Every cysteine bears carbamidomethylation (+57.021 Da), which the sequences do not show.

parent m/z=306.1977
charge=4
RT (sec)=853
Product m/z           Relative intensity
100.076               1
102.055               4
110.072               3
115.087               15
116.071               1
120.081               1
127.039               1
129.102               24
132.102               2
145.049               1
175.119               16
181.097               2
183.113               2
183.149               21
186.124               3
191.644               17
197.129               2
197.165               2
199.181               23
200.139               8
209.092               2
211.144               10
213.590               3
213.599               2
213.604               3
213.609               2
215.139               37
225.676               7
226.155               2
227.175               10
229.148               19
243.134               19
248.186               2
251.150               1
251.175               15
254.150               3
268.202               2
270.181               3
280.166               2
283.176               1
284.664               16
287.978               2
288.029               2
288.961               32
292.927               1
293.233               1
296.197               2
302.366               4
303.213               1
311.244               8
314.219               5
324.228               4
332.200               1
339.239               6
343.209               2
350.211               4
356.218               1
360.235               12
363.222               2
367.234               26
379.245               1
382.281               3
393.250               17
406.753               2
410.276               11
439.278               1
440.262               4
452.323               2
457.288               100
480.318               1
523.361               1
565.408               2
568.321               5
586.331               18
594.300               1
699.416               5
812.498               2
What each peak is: y1 +R 175.119 | y2 +K 303.213 | y3 +G 360.235 | y4 +P 457.288 | y4^2 229.148 | y5 +E 586.331 | y6 +I 699.416 | y6^2 350.211 | y7 +L 812.498 | y7^2 406.753 | b2 +AK 200.139 | b4 +PI 410.276 | b5 +L 523.361 | y3-17 343.209 | y4-18 439.278 | y4-17 440.262 | y5-18 568.321 | y5-18^2 284.664 | b2-17 183.113 | b3-17 280.166 | b4-17 393.250 | b4-17^2 197.129 | a4 382.281 | int. PI-28 183.149 | int. GK 186.124 | int. IL-28 199.181 | int. PI 211.144 | int. IE-28 215.139 | int. KP 226.155 | int. IL 227.175 | int. IE 243.134 | int. PGK 283.176 | int. PIL 324.228 | int. KPI 339.239 | int. LIE 356.218 | int. KPIL 452.323 | Imm-E 102.055
Best match: AKPILIEPGKR, 98%
Formula: C56H100N16O14
Calculated mass: 1220.7605 Da
Intensity explained: 66%
Bonds covered: 8 of 10
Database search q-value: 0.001
Observed mass: 1220.762 Da
Order taken from the database: A1-K2, P3-I4

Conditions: Sampled organism(s): Legionella pneumophila. Digestion protease: trypsin. Instrument = Q Exactive; fragmentation = HCD.